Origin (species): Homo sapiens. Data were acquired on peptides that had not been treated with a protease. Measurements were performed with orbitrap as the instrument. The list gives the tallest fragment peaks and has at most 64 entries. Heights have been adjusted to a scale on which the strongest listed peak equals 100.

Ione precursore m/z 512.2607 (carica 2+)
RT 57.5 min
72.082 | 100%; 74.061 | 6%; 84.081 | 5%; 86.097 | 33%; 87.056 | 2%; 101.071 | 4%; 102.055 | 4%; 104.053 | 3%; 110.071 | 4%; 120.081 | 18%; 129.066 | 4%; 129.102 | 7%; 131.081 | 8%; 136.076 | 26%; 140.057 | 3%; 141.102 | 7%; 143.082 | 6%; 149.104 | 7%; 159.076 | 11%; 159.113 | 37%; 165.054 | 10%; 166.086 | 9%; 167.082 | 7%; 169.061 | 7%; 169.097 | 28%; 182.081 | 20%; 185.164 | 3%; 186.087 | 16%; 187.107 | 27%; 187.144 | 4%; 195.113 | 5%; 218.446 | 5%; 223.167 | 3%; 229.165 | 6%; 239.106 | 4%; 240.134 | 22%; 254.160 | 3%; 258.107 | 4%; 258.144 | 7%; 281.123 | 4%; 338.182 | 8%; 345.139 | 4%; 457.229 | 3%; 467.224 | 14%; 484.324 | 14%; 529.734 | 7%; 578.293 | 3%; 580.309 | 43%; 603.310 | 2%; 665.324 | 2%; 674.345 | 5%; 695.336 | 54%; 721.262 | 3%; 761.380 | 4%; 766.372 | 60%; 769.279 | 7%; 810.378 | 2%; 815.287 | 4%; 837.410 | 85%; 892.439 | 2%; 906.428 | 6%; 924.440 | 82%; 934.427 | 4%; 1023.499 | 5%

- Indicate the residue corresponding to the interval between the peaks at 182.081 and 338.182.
  Between the peaks lies a gap of 156.101, matching arginine (R), for which the residue mass is 156.101.

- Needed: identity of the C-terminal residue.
  Tyrosine, symbol Y.

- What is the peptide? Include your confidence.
  VSAADIERY 0.99

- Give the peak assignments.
  immonium V: 72.082
immonium L/I: 86.097
immonium E: 102.055
int(SA-CO): 131.081
immonium Y: 136.076
int(AA): 143.082
int(SA): 159.076
a2: 159.113
b2-H2O: 169.097
y1: 182.081
b2: 187.107
b3-H2O: 240.134
int(AAD): 258.107
b3: 258.144
y2: 338.182
int(SAAD): 345.139
y3: 467.224
y4: 580.309
y5: 695.336
y6: 766.372
y7: 837.410
y8-H2O: 906.428
y8: 924.440

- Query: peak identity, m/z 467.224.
  m/z 467.224 represents y3, namely the last 3 residues (ERY), charge 1+.

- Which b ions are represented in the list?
  b2 and b3.